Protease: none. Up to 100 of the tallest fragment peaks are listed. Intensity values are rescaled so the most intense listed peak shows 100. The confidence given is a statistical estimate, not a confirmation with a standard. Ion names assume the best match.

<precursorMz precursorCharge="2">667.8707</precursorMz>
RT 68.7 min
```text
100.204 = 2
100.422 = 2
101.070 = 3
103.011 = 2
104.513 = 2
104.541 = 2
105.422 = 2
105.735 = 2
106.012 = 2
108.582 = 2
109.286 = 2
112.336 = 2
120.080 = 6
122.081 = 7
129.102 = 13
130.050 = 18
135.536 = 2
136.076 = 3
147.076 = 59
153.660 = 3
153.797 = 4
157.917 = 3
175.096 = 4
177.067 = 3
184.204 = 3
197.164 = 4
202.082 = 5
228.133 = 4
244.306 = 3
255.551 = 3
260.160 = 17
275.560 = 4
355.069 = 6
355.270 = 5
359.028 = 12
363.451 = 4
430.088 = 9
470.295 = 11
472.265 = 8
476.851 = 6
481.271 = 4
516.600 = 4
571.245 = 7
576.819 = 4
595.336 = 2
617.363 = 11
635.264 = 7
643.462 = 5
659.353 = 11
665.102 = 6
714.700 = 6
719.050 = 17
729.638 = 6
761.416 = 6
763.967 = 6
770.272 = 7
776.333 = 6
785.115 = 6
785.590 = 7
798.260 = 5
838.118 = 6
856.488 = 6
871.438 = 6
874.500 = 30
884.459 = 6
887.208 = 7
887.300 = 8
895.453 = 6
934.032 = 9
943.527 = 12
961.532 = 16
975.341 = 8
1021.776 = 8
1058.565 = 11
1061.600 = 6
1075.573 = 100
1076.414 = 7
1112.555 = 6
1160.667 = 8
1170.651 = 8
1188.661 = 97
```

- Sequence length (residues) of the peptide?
  12 amino acid residues.

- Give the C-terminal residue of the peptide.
  Q = glutamine.

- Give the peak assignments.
  147.076 (y1) | 260.160 (y2) | 355.270 (b3) | 470.295 (b4) | 617.363 (b5) | 761.416 (b7) | 874.500 (b8) | 961.532 (b9) | 481.271 (b9 2+) | 1075.573 (b10) | 1188.661 (b11) | 130.050 (y1-NH3) | 856.488 (b8-H2O) | 943.527 (b9-H2O) | 472.265 (b9-H2O 2+) | 1170.651 (b11-H2O) | 1160.667 (a11) | 659.353 (p-NH3 2+) | 202.082 (internal-SN) | 228.133 (internal-NL) | 101.070 (Imm-Q) | 120.080 (Imm-F)

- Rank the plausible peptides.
  KLLDFGSLSNLQ [99%]

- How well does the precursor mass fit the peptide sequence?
  Compared with the calculated m/z (667.8694), the error amounts to +2.0 ppm.

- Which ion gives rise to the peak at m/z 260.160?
  m/z 260.160 is assigned as y2, that is, the last 2 residues (LQ), charge 1+.